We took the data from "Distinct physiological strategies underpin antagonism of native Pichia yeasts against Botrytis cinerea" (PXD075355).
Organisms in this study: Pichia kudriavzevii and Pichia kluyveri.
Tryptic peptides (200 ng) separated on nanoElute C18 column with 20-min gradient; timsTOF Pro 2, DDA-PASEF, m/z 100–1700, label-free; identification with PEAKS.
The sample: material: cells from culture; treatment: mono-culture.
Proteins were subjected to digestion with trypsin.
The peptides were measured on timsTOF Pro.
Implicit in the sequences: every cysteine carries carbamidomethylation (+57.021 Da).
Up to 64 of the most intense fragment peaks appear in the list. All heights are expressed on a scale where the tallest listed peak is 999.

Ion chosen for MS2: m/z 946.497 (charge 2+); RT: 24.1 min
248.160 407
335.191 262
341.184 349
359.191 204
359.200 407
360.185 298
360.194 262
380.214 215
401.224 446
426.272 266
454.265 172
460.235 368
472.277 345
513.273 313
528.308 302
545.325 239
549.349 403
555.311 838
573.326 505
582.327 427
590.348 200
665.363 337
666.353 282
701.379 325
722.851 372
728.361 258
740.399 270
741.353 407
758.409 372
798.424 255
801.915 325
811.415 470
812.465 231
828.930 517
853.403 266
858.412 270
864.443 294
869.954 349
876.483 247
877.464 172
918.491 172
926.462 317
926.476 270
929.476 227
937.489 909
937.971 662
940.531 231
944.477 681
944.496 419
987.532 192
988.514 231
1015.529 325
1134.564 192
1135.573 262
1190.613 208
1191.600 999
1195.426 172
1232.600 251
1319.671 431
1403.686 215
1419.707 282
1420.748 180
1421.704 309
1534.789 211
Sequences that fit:
#1 TGLSLTQGWATNN[Deamidated]VLSTK: tentative, 50%
#2 TGLSLTQGWATN[Deamidated]NVLSTK: tentative, 40%
Protein's organism: Pichia kluyveri
Interpreted peaks, taking the likeliest candidate: 248.160: y2; 335.191: y3; 341.184: b4-H2O; 359.191: b4; 454.265: b5-H2O; 472.277: b5; 555.311: b6-H2O; 573.326: b6; 701.379: b7; 740.399: b8-H2O; 758.409: b8; 801.915: y15-H2O++; 877.464: y8; 926.476: b9-H2O; 937.489: p-H2O++; 937.971: p-NH3++; 944.477: b9; 987.532: a10; 1015.529: b10; 1134.564: y10; 1135.573: y10 13C; 1191.600: y11; 1319.671: y12; 1403.686: y13-NH3